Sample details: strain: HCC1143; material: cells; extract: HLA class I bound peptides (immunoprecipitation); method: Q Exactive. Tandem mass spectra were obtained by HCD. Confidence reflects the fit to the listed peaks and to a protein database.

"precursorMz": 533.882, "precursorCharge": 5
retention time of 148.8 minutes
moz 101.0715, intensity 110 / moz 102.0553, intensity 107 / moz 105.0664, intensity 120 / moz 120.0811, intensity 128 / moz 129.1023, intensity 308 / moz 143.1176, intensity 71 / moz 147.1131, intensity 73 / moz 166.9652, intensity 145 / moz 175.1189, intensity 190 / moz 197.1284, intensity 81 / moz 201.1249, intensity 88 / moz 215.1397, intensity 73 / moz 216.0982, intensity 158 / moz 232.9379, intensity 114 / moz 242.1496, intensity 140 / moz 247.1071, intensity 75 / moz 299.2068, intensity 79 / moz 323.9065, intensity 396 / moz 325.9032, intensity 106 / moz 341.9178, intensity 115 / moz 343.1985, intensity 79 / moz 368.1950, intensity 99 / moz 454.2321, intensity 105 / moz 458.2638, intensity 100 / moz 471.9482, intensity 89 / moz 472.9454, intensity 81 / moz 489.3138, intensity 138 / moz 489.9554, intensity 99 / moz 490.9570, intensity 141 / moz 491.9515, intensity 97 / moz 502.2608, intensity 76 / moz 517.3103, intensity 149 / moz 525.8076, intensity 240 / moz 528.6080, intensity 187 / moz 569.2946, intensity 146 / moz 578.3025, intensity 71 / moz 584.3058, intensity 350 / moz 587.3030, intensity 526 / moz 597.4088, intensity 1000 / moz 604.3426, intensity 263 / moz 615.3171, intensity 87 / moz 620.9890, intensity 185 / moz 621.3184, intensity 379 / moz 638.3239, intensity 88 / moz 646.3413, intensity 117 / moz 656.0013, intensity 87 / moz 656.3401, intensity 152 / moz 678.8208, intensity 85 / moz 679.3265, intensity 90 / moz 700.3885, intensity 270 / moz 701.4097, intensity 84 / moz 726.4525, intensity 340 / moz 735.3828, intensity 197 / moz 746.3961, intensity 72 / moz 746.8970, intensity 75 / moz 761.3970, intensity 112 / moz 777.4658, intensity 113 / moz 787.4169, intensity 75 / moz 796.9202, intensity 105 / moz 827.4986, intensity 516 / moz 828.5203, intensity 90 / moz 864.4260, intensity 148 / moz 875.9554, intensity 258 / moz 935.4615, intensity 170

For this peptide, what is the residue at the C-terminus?
Arginine, symbol R.

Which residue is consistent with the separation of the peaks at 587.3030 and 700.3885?
The peaks are 113.0855 apart, matching leucine or isoleucine (L/I) with residue mass 113.0841.

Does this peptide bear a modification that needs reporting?
No modifications to list.

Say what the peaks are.
| m/z | ion |
|---|---|
| 175.12 | y1 +R |
| 489.31 | y4 +SVK |
| 604.34 | y5 +D |
| 735.38 | y6 +M |
| 368.20 | y6^2+ |
| 864.43 | y7 +E |
| 935.46 | y8 +A |
| 646.34 | y11^2+ +KEV |
| 746.40 | y13^2+ +TV |
| 796.92 | y14^2+ +T |
| 875.96 | y16^2+ +GT |
| 584.31 | y16^3+ |
| 656.00 | y18^3+ +SQ |
| 458.26 | b4 |
| 587.30 | b5 +E |
| 700.39 | b6 +L |
| 787.42 | b7 +S |
| 638.32 | b12^2+ |
| 569.29 | b5-H2O |
| 101.07 | Imm-Q |
| 102.06 | Imm-E |
| 656.34 | y18^3+ 13C |
| 746.90 | y13^2+ 13C |

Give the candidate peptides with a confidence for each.
* KTLDELSQGTTTVKEVAEMDSVKR (prob. 0.99)